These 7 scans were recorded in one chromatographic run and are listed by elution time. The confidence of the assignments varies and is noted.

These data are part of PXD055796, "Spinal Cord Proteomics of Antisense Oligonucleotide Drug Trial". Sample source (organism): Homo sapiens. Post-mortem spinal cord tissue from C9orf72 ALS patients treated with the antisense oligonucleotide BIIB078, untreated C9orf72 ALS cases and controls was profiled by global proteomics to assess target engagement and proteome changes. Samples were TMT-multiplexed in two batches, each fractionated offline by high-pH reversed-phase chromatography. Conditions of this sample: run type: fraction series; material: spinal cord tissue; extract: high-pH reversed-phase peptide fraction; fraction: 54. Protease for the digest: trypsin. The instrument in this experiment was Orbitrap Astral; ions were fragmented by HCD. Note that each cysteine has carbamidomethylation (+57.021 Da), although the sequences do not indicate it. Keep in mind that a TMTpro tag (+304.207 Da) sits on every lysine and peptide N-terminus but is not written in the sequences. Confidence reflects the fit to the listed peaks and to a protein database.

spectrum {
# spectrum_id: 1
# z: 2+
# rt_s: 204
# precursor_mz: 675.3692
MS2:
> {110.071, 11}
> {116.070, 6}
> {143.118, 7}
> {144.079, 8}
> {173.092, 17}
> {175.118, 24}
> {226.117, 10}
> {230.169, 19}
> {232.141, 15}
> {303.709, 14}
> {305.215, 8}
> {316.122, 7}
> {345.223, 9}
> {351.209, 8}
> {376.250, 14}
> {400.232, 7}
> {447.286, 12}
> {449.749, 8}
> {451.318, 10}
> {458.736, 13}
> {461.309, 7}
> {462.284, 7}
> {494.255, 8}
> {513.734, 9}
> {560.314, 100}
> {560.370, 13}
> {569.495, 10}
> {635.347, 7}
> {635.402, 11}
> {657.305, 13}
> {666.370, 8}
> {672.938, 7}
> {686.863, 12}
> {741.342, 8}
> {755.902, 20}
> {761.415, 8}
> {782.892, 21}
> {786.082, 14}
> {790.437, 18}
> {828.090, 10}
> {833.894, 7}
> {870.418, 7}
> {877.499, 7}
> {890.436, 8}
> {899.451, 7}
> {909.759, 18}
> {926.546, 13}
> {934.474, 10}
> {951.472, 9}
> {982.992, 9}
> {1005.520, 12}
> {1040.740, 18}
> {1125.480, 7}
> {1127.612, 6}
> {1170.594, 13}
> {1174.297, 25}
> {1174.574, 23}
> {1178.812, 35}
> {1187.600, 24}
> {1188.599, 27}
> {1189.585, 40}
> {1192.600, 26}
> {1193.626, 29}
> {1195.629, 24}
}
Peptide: AALDDGSALGR (0.99)
Formula: C50[13C]7H97N15[15N]2O20
Order not fixed by the main ion series: G6-S7
Peak identities: 560.314 = y6+ | 175.118 = y1+ | 232.141 = y2+ | 376.250 = b1+ | 560.370 = b3+ | 447.286 = b2+ | 1005.520 = b8+ | 934.474 = b7+ | 345.223 = y3+ | 305.215 = intact tag | 666.370 = precursor-H2O++

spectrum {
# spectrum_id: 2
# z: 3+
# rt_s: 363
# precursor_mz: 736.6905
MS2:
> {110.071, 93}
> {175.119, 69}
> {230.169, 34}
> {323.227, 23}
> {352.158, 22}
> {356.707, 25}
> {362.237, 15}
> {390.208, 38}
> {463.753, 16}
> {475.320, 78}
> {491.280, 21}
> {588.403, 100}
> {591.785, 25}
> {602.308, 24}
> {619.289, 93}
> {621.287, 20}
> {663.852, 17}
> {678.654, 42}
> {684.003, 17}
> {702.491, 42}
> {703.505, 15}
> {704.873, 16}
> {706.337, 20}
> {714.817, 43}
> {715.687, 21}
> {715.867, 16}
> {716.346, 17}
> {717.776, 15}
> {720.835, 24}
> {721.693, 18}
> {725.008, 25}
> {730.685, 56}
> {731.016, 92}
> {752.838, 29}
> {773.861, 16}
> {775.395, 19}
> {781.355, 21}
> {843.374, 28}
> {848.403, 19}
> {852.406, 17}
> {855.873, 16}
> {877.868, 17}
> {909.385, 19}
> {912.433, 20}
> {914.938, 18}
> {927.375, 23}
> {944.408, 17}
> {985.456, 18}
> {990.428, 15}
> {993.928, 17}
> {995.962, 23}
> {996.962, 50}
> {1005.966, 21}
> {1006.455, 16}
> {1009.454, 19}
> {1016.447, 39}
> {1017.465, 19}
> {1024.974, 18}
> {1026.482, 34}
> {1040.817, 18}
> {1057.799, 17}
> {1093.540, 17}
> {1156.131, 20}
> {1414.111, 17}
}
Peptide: no peptide assigned

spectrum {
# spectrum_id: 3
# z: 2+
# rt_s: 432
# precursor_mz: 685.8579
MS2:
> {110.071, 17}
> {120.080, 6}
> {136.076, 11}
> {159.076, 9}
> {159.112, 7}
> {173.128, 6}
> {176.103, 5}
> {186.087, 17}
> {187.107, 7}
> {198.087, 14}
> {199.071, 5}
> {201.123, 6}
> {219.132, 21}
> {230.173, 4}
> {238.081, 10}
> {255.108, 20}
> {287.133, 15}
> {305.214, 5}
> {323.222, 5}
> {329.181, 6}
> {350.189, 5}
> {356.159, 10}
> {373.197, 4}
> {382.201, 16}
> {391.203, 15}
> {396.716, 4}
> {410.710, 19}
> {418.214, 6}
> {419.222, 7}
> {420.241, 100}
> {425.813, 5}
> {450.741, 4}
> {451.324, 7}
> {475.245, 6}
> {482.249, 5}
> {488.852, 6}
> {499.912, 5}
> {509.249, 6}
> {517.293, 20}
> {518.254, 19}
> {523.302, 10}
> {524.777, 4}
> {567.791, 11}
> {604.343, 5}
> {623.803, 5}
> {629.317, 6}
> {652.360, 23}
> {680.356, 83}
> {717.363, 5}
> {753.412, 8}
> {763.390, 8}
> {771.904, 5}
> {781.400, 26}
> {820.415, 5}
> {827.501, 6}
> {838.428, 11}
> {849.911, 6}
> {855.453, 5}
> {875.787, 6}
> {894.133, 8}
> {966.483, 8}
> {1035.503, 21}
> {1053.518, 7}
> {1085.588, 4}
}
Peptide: DPYTGQSVSL (0.99)
Formula: C54[13C]7H96N12[15N]2O21
Order not fixed by the main ion series: S9-L10
Peak identities: 420.241 = b1+ | 680.356 = b3+ | 781.400 = b4+ | 652.360 = a3+ | 219.132 = y2+ | 1035.503 = b7-H2O+ | 517.293 = b2+ | 186.087 = internal-GQ | 287.133 = internal-TGQ | 838.428 = b5+ | 136.076 = imm. Y | 159.076 = internal-TG | 763.390 = b4-H2O+ | 966.483 = b6+ | 753.412 = a4+ | 1053.518 = b7+ | 159.112 = internal-SV-CO | 187.107 = internal-SV | 201.123 = y2-H2O+ | 820.415 = b5-H2O+ | 305.214 = intact tag

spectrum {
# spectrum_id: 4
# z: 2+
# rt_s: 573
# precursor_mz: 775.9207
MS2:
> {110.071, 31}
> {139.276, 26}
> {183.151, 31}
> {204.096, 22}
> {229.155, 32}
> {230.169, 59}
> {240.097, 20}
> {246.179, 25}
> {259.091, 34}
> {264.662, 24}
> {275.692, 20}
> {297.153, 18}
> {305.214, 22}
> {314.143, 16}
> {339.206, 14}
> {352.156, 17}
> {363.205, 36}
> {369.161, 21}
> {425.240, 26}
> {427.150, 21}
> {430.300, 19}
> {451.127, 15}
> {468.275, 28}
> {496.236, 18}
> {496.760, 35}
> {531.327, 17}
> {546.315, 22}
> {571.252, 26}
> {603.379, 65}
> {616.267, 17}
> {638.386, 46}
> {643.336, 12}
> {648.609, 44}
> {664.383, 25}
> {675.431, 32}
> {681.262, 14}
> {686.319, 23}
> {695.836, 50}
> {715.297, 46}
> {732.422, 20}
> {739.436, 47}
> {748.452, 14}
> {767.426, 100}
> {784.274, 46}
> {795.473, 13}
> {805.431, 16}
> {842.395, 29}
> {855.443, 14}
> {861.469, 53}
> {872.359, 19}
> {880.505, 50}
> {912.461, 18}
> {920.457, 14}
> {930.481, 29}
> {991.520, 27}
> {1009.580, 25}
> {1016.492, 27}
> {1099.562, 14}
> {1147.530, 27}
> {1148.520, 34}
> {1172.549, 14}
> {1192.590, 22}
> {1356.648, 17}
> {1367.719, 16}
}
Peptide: YAVELEGQQPI (0.45)
Peak identities: 767.426 = b4+ | 880.505 = b5+ | 739.436 = a4+ | 638.386 = b3+ | 229.155 = y2+ | 468.275 = b1+ | 305.214 = intact tag

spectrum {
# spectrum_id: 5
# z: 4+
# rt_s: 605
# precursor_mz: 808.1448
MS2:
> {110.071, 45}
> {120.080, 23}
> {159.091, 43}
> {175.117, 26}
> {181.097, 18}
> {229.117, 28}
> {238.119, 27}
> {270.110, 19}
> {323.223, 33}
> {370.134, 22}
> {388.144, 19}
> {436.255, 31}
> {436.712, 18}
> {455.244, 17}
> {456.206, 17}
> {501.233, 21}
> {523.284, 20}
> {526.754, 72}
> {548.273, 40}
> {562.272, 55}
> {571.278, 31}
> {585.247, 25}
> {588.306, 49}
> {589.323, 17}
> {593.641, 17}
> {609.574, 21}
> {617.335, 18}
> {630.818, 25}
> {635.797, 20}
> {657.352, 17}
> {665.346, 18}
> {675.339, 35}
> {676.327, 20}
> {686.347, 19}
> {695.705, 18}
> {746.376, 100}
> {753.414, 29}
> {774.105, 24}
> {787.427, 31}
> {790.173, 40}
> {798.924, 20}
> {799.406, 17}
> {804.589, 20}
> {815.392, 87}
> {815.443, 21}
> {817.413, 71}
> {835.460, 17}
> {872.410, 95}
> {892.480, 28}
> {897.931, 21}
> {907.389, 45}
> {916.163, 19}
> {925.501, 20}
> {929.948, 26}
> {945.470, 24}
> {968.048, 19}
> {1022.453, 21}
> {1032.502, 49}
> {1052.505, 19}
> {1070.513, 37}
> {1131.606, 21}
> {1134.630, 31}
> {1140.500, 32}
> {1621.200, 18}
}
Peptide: MSYEGPTAEVVEVSAGGDLSQAASPTGASR isolated at M+1 (0.90)
Formula: C129[13C]7H219N35[15N]2O51S
Order not fixed by the main ion series: P6-T7, A8-L19, P25-S29
Peak identities: 746.376 = y8+ | 872.410 = b5+ | 815.392 = b4+ | 817.413 = y9+ | 1032.502 = y11+ | 588.306 = y6+ | 1070.513 = b7+ | 675.339 = y7+ | 436.255 = b1+ | 571.278 = y6-NH3+ | 175.117 = y1+ | 945.470 = y10+ | 523.284 = b2+ | 686.347 = b3+ | 1052.505 = b7-H2O+ | 799.406 = y9-H2O+

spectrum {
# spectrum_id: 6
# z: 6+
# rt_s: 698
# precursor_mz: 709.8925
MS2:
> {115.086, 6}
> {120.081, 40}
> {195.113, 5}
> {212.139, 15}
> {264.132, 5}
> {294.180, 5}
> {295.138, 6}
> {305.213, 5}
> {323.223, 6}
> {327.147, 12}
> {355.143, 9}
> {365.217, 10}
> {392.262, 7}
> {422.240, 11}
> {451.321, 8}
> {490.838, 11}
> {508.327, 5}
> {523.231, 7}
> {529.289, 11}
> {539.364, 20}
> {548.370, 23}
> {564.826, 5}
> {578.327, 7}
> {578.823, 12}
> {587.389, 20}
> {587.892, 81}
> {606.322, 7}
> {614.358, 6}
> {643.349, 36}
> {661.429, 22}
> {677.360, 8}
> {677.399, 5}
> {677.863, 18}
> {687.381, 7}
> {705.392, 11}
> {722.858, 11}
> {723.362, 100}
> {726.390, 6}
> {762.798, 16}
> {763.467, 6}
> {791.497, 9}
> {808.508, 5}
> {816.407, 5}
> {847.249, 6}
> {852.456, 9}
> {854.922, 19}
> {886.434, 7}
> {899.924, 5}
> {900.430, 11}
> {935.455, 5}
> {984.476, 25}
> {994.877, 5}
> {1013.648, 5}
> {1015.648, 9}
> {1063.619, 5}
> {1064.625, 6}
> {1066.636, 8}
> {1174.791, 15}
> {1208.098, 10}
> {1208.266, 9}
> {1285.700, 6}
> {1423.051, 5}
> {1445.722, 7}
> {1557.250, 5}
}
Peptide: KCCVECPPCPAPPVAGPSVFLFPPKPK isolated at M+1 (0.99)
Formula: C170[13C]28H314N38[15N]8O47S4
Order not fixed by the main ion series: K1-C3, P7-C9, P10-A11, P12-V19, F20-L21
Peak identities: 723.362 = b6++ | 587.892 = y5++ | 120.081 = imm. F | 643.349 = b5++ | 984.476 = b11++ | 548.370 = y2+ | 661.429 = y6++ | 539.364 = y4++ | 762.798 = y16+++ | 1174.791 = y5+ | 578.823 = b4++ | 490.838 = y3++ | 529.289 = b3++ | 900.430 = b9++ | 422.240 = internal-PPVAG | 365.217 = internal-APPV | 355.143 = internal-CPP | 791.497 = y8++ | 451.321 = y1+ | 392.262 = y5+++ | 523.231 = internal-PPCPA | 1445.722 = b6+ | 1285.700 = b5+ | 294.180 = internal-PPV | 195.113 = internal-PP | 305.213 = intact tag

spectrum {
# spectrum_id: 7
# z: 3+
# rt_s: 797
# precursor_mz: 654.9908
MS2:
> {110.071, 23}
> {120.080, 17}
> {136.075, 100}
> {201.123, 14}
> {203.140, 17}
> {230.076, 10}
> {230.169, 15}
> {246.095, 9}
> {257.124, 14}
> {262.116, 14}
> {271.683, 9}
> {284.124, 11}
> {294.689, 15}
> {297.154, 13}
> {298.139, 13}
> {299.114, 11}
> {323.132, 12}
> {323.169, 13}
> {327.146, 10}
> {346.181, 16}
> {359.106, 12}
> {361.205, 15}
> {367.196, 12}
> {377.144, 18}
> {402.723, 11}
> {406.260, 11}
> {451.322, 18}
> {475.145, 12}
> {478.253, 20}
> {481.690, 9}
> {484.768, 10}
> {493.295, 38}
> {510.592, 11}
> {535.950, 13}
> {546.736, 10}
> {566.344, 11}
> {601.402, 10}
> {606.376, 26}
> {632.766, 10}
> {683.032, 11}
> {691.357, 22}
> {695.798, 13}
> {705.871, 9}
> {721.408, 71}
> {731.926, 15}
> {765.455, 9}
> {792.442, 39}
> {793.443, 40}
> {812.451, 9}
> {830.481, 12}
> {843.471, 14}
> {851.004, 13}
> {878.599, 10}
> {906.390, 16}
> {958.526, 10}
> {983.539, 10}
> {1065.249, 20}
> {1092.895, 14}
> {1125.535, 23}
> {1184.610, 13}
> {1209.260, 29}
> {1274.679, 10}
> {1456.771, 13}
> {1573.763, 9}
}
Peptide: TSIDAYDNFDNISLA (0.80)
Peak identities: 136.075 = imm. Y | 721.408 = b4+ | 792.442 = b5+ | 493.295 = b2+ | 606.376 = b3+ | 377.144 = internal-DNF | 120.080 = imm. F | 203.140 = y2+ | 406.260 = b1+